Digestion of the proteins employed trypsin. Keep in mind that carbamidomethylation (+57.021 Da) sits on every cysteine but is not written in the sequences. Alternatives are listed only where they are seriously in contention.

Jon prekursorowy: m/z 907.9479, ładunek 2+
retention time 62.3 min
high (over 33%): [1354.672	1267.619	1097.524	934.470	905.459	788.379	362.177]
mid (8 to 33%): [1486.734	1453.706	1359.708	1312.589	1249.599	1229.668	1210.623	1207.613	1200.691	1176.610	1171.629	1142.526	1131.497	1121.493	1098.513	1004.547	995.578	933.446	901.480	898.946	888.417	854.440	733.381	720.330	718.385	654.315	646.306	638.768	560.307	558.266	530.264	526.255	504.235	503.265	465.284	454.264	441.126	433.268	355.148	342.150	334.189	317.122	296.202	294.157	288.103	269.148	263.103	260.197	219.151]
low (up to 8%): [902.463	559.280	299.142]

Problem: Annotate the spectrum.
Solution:
260.20  y2
263.10  internal DF
362.18  b3
530.26  b5-H2O
560.31  y6
718.39  b7
720.33  y7
898.95  p-H2O^2+
934.47  y9
1097.52  y10
1210.62  y11
1267.62  y12
1354.67  y13

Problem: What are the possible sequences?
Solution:
* VDFVSGLYTLCGAGDIK (0.99)

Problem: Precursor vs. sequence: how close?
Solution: Using the theoretical m/z of 907.9533, one obtains an error of -5.9 ppm.

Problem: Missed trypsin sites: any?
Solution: Missed sites: 0.